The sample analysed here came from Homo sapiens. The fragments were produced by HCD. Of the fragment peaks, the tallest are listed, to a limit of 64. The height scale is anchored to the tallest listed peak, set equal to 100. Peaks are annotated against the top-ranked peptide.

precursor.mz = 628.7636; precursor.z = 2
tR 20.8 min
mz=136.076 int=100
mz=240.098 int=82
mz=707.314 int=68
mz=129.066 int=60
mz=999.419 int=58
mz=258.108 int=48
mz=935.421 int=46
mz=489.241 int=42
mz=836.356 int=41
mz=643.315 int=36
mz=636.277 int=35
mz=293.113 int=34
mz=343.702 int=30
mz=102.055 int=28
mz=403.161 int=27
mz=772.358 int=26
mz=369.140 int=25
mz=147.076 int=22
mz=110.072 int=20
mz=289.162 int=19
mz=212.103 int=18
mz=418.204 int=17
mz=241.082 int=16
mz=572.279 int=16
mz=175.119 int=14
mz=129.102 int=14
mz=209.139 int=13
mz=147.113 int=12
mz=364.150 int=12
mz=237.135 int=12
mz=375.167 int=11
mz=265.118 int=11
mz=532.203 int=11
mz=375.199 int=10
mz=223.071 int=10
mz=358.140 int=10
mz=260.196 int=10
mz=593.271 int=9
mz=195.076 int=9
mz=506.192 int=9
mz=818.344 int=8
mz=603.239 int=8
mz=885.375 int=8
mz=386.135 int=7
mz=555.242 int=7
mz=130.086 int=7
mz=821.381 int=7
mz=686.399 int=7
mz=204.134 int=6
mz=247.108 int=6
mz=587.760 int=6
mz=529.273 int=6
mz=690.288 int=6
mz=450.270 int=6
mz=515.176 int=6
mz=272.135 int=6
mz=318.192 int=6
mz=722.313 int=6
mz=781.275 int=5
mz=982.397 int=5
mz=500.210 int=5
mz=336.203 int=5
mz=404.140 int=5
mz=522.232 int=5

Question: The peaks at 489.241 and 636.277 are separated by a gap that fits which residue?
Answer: Observed 147.036, residue mass 147.035, matched to methionine (M) with oxidation.

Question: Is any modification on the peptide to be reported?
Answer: Yes, it is modified: oxidation on M6.

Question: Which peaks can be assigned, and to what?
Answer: 289.162 = y2 +RN, 418.204 = y3 +E, 489.241 = y4 +A, 636.277 = y5 +M(ox), 707.314 = y6 +A, 836.356 = y7 +E, 999.419 = y8 +Y, 500.210 = y8^2, 258.108 = b2 +EQ, 272.135 = y2-NH3, 572.279 = y5-CH4SO, 643.315 = y6-CH4SO, 690.288 = y6-NH3, 772.358 = y7-CH4SO, 818.344 = y7-H2O, 935.421 = y8-CH4SO, 982.397 = y8-NH3, 555.242 = y9-H2O^2, 240.098 = b2-H2O, 241.082 = b2-NH3, 403.161 = b3-H2O, 532.203 = b4-H2O, 603.239 = b5-H2O, 102.055 = a1, 265.118 = int YE-CO, 293.113 = int YE, 364.150 = int YEA, 136.076 = Imm-Y

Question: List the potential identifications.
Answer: EQYEAM(ox)AERN (99%)

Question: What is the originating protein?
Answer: Keratin, type I cytoskeletal 13 (KRT13, P13646), residues 279 to 288.

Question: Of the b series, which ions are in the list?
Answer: b2.